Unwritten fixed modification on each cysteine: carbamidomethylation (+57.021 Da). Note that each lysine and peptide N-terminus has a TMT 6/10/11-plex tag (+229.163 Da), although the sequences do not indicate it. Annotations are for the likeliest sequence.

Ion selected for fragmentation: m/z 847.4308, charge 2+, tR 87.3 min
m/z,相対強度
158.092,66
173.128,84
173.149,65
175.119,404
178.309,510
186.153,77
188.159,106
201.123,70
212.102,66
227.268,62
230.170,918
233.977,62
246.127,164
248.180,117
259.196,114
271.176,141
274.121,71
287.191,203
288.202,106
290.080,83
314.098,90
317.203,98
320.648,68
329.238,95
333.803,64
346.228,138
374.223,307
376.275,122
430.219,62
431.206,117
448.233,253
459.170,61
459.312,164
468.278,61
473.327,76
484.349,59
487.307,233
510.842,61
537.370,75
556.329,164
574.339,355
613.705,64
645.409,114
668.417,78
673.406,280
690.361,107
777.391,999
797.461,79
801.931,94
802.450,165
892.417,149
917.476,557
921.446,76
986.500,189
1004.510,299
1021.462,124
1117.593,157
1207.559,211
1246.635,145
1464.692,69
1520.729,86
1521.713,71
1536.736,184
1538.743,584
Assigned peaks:
- y1 +R, 175.119
- y2 +L, 288.202
- y3 +C, 448.233
- y5 +LE, 690.361
- y6 +S, 777.391
- y7 +D, 892.417
- y8 +E, 1021.462
- y10 +SV, 1207.559
- b1 +G, 287.191
- b2 +S, 374.223
- b3 +L, 487.307
- b4 +S, 574.339
- b5 +V, 673.406
- b6 +E, 802.450
- b7 +D, 917.476
- b8 +S, 1004.510
- b9 +L, 1117.593
- b10 +E, 1246.635
- y1-NH3, 158.092
- y2-NH3, 271.176
- y3-H2O, 430.219
- y3-NH3, 431.206
- b4-H2O, 556.329
- b8-H2O, 986.500
- a1, 259.196
- a2, 346.228
- a3, 459.312
- a5, 645.409
- internal-SL-CO, 173.128
- internal-SL, 201.123
- internal-CL-CO, 246.127
- internal-CL, 274.121
- internal-EC, 290.080
- whole tag, 230.170
Top hit: GSLSVEDSLECLR
Confidence: very strong
Other possibilities: none close
Modified residues: only the fixed ones
Chemical formula: C67[13C]4H121N18[15N]O26S
Theoretical neutral mass: 1692.8555 Da
Bond coverage: 12 of 12
Cleavage: one end was not made by the enzyme
Residues whose order the peaks leave open: none

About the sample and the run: The biological material was derived from Mus musculus. Recorded for this sample: material: jejunal tissue. Proteolysis: trypsin. Fragmentation: HCD; instrument: Orbitrap Fusion Lumos.